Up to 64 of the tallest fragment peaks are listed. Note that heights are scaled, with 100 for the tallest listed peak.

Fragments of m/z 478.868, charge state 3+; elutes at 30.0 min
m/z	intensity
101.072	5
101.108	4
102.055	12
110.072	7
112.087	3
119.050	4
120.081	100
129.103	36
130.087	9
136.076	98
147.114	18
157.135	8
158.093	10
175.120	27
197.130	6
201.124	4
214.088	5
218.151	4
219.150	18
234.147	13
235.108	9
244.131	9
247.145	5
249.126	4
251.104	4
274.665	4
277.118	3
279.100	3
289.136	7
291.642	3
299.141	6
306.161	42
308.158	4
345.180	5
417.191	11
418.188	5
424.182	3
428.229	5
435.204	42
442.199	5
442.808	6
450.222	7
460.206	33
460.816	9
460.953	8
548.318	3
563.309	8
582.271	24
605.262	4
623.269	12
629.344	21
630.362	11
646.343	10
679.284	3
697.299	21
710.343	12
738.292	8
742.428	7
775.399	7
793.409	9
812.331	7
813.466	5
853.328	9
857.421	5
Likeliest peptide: KDTDYDDFEMR
How sure: 0.99
PTMs: none; Elemental formula: C60H87N15O24S; Theoretical neutral mass: 1433.5769 Da; Species: Saccharomyces cerevisiae; Observed mass: 1433.582 Da; Order taken from the database: K1-D2
Peak annotations:
mz,ion
175.120,y1
306.161,y2
435.204,y3
582.271,y4
291.642,y4^2+
697.299,y5
812.331,y6
244.131,b2
345.180,b3
460.206,b4
623.269,b5
738.292,b6
853.328,b7
158.093,y1-17
289.136,y2-17
417.191,y3-18
679.284,y5-18
442.199,b4-18
605.262,b5-18
101.108,a1
249.126,int FE-28
251.104,int DY-28
277.118,int FE
279.100,int DY
102.055,imm(E)
112.087,imm(R-17)
120.081,imm(F)
136.076,imm(Y)

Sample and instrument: The biological source of the sample is Saccharomyces cerevisiae. Cleavage enzyme: trypsin. The fragments were produced by HCD.